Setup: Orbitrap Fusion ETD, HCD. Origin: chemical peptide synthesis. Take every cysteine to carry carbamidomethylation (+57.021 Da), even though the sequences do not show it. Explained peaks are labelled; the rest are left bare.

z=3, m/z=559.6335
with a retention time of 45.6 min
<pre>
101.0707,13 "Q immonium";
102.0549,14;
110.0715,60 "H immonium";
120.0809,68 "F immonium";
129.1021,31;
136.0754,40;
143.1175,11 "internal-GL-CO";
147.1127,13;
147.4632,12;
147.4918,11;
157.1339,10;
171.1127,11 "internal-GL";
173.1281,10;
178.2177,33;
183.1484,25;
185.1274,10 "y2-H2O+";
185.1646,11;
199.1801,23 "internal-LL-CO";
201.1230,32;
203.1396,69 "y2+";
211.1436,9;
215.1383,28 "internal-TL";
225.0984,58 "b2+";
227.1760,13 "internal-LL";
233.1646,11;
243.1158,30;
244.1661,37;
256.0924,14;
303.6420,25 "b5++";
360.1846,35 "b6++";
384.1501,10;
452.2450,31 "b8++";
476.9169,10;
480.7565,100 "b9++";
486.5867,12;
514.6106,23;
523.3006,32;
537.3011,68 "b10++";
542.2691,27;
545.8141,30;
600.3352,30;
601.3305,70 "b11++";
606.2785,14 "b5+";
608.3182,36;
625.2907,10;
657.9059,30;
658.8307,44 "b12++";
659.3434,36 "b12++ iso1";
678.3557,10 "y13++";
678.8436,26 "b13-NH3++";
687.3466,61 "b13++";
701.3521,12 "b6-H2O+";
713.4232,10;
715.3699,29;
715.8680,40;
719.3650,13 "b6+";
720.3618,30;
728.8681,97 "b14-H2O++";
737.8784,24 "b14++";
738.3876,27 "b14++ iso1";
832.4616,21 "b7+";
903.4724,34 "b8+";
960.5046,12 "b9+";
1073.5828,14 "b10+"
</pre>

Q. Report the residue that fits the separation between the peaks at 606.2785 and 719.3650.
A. Subtraction gives 113.0865, which matches the residue mass of leucine or isoleucine (L/I) (113.0841).

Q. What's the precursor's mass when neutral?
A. Computed: 1675.879 Da. Method: (m/z − 1.00728) × 3.

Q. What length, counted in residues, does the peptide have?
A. 16 residues in total.

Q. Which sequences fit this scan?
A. HSPFHLLAGLQDGTLA (firm, 99%)

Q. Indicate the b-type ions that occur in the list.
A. b2, b5, b6, b7, b8, b9, b10, b11, b12, b13 and b14.

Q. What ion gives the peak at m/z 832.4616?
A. The identity of the m/z 832.4616 peak is b7+: the first 7 residues (HSPFHLL), charge 1+.